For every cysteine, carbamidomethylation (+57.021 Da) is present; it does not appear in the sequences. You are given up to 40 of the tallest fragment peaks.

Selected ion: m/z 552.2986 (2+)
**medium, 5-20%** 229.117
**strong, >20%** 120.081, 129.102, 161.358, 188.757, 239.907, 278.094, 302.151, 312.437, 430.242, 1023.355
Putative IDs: {"LDNAFLKPW": "fair"}
Precursor neutral mass: 1102.583 Da
Peak assignments: imm. F at 120.081; b(2) at 229.117; y(2) at 302.151; y(3) at 430.242

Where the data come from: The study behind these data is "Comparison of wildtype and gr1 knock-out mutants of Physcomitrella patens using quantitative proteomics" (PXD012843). The sample was sourced from Physcomitrium patens. Sample conditions: material: protonema; treatment: high light; time: 1 h; mixed genotypes: wild type background (plastid roGFP2 sensor line) and gr1 knockout. Enzyme used for proteolysis: trypsin. Setup: Q Exactive, HCD.